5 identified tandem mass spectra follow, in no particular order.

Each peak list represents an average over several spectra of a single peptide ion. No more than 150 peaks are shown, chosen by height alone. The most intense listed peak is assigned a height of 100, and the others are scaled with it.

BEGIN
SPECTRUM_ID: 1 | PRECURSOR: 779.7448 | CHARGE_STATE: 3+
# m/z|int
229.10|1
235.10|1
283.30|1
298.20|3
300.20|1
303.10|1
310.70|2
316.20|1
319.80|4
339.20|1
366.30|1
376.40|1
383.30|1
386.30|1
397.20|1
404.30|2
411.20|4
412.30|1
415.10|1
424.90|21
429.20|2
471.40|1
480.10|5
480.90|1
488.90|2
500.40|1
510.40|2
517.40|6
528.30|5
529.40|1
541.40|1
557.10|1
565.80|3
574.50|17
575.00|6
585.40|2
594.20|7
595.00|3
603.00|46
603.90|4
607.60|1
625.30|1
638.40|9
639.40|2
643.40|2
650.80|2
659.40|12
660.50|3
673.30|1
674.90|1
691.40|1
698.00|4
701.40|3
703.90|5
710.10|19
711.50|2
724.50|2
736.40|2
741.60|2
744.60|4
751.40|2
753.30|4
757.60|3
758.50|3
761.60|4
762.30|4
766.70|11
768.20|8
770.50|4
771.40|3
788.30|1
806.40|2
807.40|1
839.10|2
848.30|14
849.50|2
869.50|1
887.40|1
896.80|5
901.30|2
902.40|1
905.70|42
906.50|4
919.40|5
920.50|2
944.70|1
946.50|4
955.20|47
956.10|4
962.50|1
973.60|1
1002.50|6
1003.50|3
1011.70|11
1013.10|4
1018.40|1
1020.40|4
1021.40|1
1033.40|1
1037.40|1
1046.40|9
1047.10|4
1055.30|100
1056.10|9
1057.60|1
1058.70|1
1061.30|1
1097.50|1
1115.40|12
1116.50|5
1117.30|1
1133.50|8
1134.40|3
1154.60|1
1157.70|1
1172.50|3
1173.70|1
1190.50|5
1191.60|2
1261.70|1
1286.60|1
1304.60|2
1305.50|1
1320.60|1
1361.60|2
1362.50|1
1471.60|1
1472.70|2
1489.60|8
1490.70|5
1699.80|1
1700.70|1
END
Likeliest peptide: DISLVDYITIGNGQPLPHTAGR, near certain
Molecular formula: C103H165N29O33 | Stretches of unproven order: D1-I2, D6-Y7, N12-G13, P15-L16, P17-R22
Fragment annotation: 1055.30 [y20 2+], 955.20 [y18 2+], 603.00 [y12 2+], 905.70 [y17 2+], 424.90 [y8 2+], 710.10 [y14 2+], 574.50 [y11 2+], 848.30 [y8 or y16 2+], 1115.40 [b10-H2O], 659.40 [y13 2+], 1011.70 [y19 2+], 766.70 [y15 2+], 638.40 [y6], 1046.40 [y20-NH3 2+ or y20-H2O 2+], 1489.60 [b14], 1133.50 [b10], 919.40 [b8], 1190.50 [b11], 1490.70 [b14 iso1], 1116.50 [b10-H2O iso1], 528.30 [b5], 411.20 [b4-H2O], 1020.40 [b9], 1172.50 [b11-H2O], 1134.40 [b10 iso1], 806.40 [b7], 736.40 [b14-H2O 2+], 901.30 [b8-H2O], 1361.60 [b13], 1191.60 [b11 iso1], 920.50 [b8 iso1], 639.40 [y6 iso1], 1021.40 [b9 iso1], 1173.70 [b11-H2O iso1], 1362.50 [b13 iso1], 529.40 [b5 iso1], 807.40 [b7 iso1], 902.40 [b8-H2O iso1], 412.30 [b4-H2O iso1]

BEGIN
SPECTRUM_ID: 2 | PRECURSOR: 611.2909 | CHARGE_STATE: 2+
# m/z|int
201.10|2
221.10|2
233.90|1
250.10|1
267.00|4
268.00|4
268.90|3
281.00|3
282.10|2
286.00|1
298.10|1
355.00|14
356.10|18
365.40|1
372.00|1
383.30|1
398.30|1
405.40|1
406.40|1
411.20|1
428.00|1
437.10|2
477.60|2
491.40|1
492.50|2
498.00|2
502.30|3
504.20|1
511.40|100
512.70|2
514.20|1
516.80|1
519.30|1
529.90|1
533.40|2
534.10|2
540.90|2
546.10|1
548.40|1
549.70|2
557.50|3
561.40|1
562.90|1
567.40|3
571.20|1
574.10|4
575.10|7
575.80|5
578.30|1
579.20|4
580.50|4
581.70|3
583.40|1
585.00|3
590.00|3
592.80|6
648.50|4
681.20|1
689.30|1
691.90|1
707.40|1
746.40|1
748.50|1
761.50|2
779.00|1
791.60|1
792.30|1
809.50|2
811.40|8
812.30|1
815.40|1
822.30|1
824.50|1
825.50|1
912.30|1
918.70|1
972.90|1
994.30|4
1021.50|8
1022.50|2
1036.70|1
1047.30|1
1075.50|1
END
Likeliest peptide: AEPIYDQTER, near certain
Molecular formula: C52H80N14O20 | Taxon: Schizosaccharomyces pombe | Stretches of unproven order: P3-I4, Q7-R10
Fragment annotation: 511.40 [y8 2+], 811.40 [y6], 1021.50 [y8], 575.80 [y9 2+], 648.50 [y5], 533.40 [y4], 201.10 [b2], 1022.50 [y8 iso1], 812.30 [y6 iso1]

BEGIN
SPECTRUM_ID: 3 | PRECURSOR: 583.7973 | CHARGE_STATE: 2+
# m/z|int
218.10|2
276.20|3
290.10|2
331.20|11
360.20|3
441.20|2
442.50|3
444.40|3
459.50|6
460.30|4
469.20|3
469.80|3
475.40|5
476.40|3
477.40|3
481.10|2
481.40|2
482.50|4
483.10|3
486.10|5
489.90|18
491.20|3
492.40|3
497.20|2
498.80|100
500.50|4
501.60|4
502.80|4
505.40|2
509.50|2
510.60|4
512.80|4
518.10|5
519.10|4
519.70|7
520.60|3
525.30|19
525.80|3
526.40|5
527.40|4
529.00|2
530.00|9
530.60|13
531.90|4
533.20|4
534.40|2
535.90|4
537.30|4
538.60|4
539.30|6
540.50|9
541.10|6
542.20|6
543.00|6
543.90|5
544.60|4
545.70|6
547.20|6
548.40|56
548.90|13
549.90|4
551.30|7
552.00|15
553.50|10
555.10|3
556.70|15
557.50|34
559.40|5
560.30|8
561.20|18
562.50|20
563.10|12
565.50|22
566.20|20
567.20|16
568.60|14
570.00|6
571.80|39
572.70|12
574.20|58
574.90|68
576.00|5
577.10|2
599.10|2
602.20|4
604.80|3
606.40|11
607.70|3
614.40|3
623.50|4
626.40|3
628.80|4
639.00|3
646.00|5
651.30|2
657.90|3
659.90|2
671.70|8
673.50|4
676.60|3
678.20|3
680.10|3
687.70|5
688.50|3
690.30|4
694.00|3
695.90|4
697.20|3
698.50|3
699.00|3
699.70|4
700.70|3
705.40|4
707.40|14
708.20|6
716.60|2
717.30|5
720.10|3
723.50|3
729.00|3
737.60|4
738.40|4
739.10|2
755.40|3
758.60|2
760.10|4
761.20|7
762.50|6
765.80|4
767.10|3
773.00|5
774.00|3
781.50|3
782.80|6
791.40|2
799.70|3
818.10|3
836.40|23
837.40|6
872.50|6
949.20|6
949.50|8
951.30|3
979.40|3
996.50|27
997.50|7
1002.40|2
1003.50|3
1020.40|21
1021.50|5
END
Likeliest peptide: AVC(cam)ETFQLAK, near certain
Molecular formula: C51H83N13O16S | Taxon: Schizosaccharomyces pombe | Stretches of unproven order: C3-E4, F6-L8
Fragment annotation: 498.80 [y8 2+], 574.90 [parent-H2O 2+], 548.40 [y9 2+], 996.50 [y8], 836.40 [y7 or b7], 1020.40 [b9], 561.20 [b5], 489.90 [y8-H2O 2+], 707.40 [y6], 606.40 [y5], 331.20 [y3 or b3], 949.50 [b8], 997.50 [y8 iso1], 1021.50 [b9 iso1], 218.10 [y2]

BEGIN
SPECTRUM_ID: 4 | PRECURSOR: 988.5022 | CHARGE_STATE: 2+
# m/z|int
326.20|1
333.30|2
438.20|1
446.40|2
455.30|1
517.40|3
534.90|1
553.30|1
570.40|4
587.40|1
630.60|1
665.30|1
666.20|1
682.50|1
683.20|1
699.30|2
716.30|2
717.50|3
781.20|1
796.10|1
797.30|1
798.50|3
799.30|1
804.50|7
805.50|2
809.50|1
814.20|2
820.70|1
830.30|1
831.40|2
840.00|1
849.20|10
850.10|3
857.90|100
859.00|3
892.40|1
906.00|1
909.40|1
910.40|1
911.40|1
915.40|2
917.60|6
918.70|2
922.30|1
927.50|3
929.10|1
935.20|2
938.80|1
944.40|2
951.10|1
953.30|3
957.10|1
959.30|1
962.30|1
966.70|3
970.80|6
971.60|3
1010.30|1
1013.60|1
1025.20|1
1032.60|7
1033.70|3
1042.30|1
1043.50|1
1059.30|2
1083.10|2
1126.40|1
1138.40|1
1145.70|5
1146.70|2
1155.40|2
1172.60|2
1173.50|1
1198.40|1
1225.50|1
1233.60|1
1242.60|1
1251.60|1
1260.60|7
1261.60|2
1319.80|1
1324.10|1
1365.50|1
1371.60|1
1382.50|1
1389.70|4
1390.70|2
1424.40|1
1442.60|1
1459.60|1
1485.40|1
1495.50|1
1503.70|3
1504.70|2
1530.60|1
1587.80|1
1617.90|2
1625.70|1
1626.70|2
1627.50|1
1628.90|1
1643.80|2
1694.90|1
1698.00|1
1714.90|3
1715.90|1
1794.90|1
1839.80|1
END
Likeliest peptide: FNPNNEDLDLSSLALSVK, near certain
Molecular formula: C86H138N22O31 | Taxon: Schizosaccharomyces pombe | Stretches of unproven order: F1-N2, P3-N4, S12-L13, A14-L15, S16-K18
Fragment annotation: 857.90 [y16 2+], 849.20 [y16-H2O 2+], 1260.60 [y12], 1032.60 [y10], 804.50 [y8], 917.60 [y9], 1145.70 [y11], 1389.70 [y13], 570.40 [b5-NH3], 517.40 [y5], 717.50 [y7], 1503.70 [y14], 1033.70 [y10 iso1], 1714.90 [y16], 927.50 [b8-NH3], 1643.80 [b15], 944.40 [b8], 699.30 [b6-NH3], 333.30 [y3], 1390.70 [y13 iso1], 805.50 [y8 iso1], 1261.60 [y12 iso1], 918.70 [y9 iso1], 1504.70 [y14 iso1], 1146.70 [y11 iso1], 1715.90 [y16 iso1]

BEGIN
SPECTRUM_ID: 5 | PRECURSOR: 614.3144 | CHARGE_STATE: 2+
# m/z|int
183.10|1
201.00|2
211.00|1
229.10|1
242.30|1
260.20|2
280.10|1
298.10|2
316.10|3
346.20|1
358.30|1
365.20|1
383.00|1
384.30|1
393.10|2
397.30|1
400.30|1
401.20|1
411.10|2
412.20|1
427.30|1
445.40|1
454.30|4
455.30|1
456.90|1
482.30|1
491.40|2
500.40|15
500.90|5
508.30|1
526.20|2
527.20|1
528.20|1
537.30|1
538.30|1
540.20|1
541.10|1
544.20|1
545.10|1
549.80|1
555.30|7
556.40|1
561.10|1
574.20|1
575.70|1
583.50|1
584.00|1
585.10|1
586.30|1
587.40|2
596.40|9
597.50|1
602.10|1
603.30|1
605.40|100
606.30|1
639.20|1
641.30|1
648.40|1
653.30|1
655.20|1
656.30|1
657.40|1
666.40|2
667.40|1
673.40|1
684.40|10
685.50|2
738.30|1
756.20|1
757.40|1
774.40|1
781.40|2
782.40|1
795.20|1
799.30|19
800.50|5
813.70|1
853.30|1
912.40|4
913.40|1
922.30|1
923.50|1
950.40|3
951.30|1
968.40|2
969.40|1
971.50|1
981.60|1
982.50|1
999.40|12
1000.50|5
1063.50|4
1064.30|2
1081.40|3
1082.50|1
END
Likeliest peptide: EVSLDETGHIK, near certain
Molecular formula: C52H86N14O20 | Taxon: Schizosaccharomyces pombe | Stretches of unproven order: E1-V2, G8-I10
Fragment annotation: 605.40 [parent-H2O 2+], 799.30 [y7], 500.40 [y9 2+], 999.40 [y9], 684.40 [y6], 555.30 [y5], 1000.50 [y9 iso1], 454.30 [y4], 1063.50 [b10-H2O], 912.40 [y8], 950.40 [b9-H2O], 316.10 [b3], 1081.40 [b10], 685.50 [y6 iso1], 491.40 [y9-H2O 2+], 526.20 [b5-H2O], 1064.30 [b10-H2O iso1], 556.40 [y5 iso1], 1082.50 [b10 iso1], 951.30 [b9-H2O iso1], 913.40 [y8 iso1], 455.30 [y4 iso1], 527.20 [b5-H2O iso1]

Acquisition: Species sampled: Schizosaccharomyces pombe. Fragmentation by CID. Fragments were measured at unit resolution, so match them within 0.5 m/z.